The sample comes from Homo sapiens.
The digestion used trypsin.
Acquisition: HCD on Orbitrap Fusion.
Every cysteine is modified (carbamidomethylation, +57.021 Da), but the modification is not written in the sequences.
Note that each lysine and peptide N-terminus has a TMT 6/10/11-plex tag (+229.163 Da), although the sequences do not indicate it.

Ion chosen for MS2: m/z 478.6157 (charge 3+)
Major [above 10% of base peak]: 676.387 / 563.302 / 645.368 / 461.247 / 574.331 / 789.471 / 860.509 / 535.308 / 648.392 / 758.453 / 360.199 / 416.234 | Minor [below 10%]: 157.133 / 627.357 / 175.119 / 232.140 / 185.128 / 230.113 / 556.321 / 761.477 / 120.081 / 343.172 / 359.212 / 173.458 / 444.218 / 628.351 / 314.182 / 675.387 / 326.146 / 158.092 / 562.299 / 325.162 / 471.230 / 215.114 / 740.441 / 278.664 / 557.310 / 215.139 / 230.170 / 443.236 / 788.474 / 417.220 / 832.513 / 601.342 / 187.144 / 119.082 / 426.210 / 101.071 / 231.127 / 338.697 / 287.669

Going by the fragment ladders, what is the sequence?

The precursor's neutral mass is 1432.825 Da, given m/z 478.6157 and charge 3+.

y series, reading in from the C-terminus, initial value water plus a proton (19.018):
y1 175.119: +156.101 = R
y2 232.140: +57.021 = G
y3 360.199: +128.059 = Q
y4 461.247: +101.048 = T
y5 574.331: +113.084 = L/I
y6 645.368: +71.037 = A
y7 758.453: +113.085 = L/I
From the final y ion to the full peptide (MH+): 675.38 = a stretch of undetermined residues

Take a proton (1.007) as the start and read the b series from the N-terminus:
b1 359.212: +358.205 = E with the terminal +229.16
b2 416.234: +57.022 = G
b3 563.302: +147.068 = F
b4 676.387: +113.085 = L/I
b5 789.471: +113.084 = L/I
b6 860.509: +71.038 = A

Matched peptide: EGFLLALTQGR. Calculated mass: 1432.824 Da. The ladders do not distinguish L from I.

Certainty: 0.99
Peak annotations:
101.071  Imm-Q
120.081  Imm-F
157.133  int. LA-CO
158.092  y1-NH3
175.119  y1
185.128  int. LA
187.144  int. LT-CO
215.114  y2-NH3
215.139  int. LT
230.113  int. TQ
230.170  tag ion
231.127  y4++
232.140  y2
278.664  y5-H2O++
287.669  y5++
314.182  y6-H2O++
343.172  y3-NH3
359.212  b1
360.199  y3
416.234  b2
443.236  y4-H2O
444.218  y4-NH3
461.247  y4
535.308  a3
556.321  y5-H2O
557.310  y5-NH3
563.302  b3
574.331  y5
627.357  y6-H2O
645.368  y6
648.392  a4
676.387  b4
740.441  y7-H2O
758.453  y7
761.477  a5
789.471  b5
832.513  a6
860.509  b6